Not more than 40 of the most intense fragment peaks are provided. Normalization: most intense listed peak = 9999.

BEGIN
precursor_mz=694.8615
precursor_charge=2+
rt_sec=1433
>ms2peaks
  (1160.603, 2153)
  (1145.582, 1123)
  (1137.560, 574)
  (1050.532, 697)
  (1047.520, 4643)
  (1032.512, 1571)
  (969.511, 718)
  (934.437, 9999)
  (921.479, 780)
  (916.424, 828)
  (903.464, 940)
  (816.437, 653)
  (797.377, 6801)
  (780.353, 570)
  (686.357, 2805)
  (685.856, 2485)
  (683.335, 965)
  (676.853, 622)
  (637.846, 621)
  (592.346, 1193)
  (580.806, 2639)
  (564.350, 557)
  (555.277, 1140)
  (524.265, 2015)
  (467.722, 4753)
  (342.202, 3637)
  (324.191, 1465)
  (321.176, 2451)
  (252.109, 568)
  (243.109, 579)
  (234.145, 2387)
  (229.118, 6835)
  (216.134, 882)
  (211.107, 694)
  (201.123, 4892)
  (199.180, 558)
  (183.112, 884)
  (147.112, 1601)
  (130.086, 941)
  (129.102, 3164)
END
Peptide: EVLLHNQSFSSK
How sure: 99%
Competing matches: none in contention
Elemental formula: C61H97N17O20; Calculated monoisotopic mass: 1387.7096 Da; Precursor mass error: -0.8 ppm; Explained intensity: 93%; Cleavages seen: 10 of 11; Protein's organism: Flavobacterium johnsoniae; Residues the ladder does not order: E1-V2
Annotated peaks: y1-H2O at 129.102, y1-NH3 at 130.086, y1 at 147.112, a2 at 201.123, b2-H2O at 211.107, y2-H2O at 216.134, b2 at 229.118, y2 at 234.145, internal-NQ at 243.109, internal-HN at 252.109, y3 at 321.176, b3-H2O at 324.191, b3 at 342.202, y8++ at 467.722, y9++ at 524.265, y5 at 555.277, a5 at 564.350, y10++ at 580.806, b5 at 592.346, y6 at 683.335, parent-H2O++ at 685.856, parent-H2O++ isotope at 686.357, y7-NH3 at 780.353, y7 at 797.377, b7-H2O at 816.437, b8-H2O at 903.464, y8-H2O at 916.424, b8 at 921.479, y8 at 934.437, y9 at 1047.520, b9-H2O at 1050.532, b10-H2O at 1137.560, y10 at 1160.603

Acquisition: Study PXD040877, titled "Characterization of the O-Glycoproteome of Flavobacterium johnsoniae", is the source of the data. The sample material stems from Flavobacterium johnsoniae UW101. Cells fractionated into membrane, soluble and culture fluid; SDS-PAGE, 12 gel bands excised, in-gel trypsin digestion; label-free LC-MS/MS on Orbitrap Fusion Lumos. Conditions of this sample: strain: UW101; extract: SDS-PAGE gel bands, trypsin digest. Enzyme used for proteolysis: trypsin. Analysis was carried out on Orbitrap Fusion Lumos.